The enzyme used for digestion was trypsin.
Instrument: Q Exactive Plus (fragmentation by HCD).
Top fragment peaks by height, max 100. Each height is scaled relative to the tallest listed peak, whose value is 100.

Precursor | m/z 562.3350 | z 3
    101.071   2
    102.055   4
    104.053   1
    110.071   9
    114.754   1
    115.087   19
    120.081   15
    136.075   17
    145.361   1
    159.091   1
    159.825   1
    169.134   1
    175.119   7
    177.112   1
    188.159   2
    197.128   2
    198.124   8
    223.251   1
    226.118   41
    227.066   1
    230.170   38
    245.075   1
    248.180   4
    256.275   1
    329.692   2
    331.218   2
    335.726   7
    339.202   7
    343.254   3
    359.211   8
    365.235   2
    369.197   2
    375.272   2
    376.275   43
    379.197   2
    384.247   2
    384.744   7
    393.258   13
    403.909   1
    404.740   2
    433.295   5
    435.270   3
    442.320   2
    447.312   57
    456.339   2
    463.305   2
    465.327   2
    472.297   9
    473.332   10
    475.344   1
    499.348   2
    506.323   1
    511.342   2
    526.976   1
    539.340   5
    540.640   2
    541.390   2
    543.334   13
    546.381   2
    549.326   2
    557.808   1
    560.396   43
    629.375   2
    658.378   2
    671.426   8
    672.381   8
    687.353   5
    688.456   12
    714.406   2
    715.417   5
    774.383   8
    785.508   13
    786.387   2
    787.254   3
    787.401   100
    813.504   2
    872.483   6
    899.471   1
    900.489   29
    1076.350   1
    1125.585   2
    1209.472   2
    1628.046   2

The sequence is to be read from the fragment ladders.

The precursor ion (m/z 562.3350, charge 3+) has a neutral mass of 1683.983 Da.

y ladder (C-terminus first), start = water + proton (19.018):
y1 376.275: +357.257 = K(+229.16)
y2 447.312: +71.037 = A
y3 560.396: +113.084 = L/I
y4 688.456: +128.060 = Q
y5 785.508: +97.052 = P
Remainder from the last y ion to MH+: 899.48 = residues not identified by this step

The b series is read from the N-terminus and starts from a proton (1.007):
b1 359.211: +358.204 = E with the terminal +229.16
b2 472.297: +113.086 = L/I
b3 543.334: +71.037 = A
b4 672.381: +129.047 = E
b5 787.401: +115.020 = D
b6 900.489: +113.088 = L/I
b8 1125.585: +225.096 = perhaps P + Q (order unknown)
The whole peptide (MH+ - H2O) lies 541.39 above the last b ion, matching residues not identified by this step

For the matched peptide, (+229.16)-ELAEDLPQLAK(+229.16), the calculated mass is 1683.981 Da. The mass differences alone cannot distinguish L from I.

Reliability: 0.99
What each peak is: 101.07 [imm. Q]; 102.06 [imm. E]; 198.12 [internal-PQ-28]; 226.12 [internal-PQ]; 227.07 [internal-ED-18]; 230.17 [cleaved tag]; 245.08 [internal-ED]; 331.22 [a1]; 339.20 [internal-LPQ]; 359.21 [b1]; 376.28 [y1]; 384.74 [y5-17(2+)]; 393.26 [y5(2+)]; 447.31 [y2]; 472.30 [b2]; 543.33 [b3]; 560.40 [y3]; 671.43 [y4-17]; 672.38 [b4]; 688.46 [y4]; 785.51 [y5]; 787.40 [b5]; 900.49 [b6]; 1125.59 [b8]